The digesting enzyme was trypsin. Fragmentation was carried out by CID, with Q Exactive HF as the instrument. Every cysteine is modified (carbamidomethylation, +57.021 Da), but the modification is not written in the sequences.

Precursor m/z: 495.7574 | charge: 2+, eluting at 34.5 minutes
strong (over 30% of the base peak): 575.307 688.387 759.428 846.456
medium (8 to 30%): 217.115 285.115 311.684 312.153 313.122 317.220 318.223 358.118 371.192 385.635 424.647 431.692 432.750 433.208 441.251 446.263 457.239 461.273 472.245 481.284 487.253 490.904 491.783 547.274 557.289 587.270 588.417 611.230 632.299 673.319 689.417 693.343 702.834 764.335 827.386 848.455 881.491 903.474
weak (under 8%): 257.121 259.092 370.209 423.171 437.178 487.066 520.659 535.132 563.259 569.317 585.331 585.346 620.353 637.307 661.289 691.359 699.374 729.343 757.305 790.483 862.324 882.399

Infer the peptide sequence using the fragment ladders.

The precursor appears at m/z 495.7574 with charge 2+; its neutral mass is 989.500 Da.

From the C-terminus, the y series, with water plus one proton (19.018) as its origin:
y 317.220: +298.202 = a gap, left open
y 446.263: +129.043 = E
y 575.307: +129.044 = E
y 688.387: +113.080 = L/I
y 759.428: +71.041 = A
y 846.456: +87.028 = S
y 903.474: +57.018 = G
Intact peptide (MH+) less the final y ion: 87.03 = S

From these steps alone: SGSALEE[298.202 Da]. L is written for L/I.

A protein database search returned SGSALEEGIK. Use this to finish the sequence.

Gap 298.202 -> GIK (298.200)
The whole peptide comes to 989.503 Da, against 989.500 measured.

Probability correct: 99%
Fragment ions: {"internal EE": 259.092, "b4-H2O+": 285.115, "y3+": 317.220, "y4+": 446.263, "prec-NH3++": 487.253, "y5-H2O+": 557.289, "y5+": 575.307, "y6+": 688.387, "y7+": 759.428, "y8+": 846.456, "y9+": 903.474}